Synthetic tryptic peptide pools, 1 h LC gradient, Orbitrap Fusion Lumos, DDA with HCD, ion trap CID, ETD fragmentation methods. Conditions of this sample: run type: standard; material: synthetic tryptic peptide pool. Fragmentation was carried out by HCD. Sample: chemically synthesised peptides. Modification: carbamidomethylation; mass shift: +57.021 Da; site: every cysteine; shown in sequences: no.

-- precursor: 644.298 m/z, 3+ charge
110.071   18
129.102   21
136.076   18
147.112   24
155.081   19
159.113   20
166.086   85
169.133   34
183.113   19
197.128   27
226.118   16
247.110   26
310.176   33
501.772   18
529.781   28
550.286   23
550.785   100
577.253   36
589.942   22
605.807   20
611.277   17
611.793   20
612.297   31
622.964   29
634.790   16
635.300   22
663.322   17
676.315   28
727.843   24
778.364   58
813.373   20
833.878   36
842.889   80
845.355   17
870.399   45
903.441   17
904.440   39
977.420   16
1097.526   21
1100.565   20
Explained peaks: 577.253 y4+, 676.315 y5+, 813.373 y6+, 870.399 y7+, 1097.526 y9+, 605.807 y10++, 663.322 y11++, 727.843 y12++, 778.364 y13++, 842.889 y14++, 611.277 y15+++, 247.110 b2+, 833.878 y14-H2O++, 183.113 b2-CH4SO+, 622.964 parent-CH4SO+++, 110.071 Imm-H
Top candidate: VM[+15.9949]ETEDLNLGHVCQNR, probability 99%
Chemical formula: C77H127N25O29S2; Calculated mass: 1929.8673 Da; Bonds covered: 11 of 15; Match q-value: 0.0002; Observed mass: 1929.872 Da; Residues whose order the peaks leave open: N8-L9, C13-R16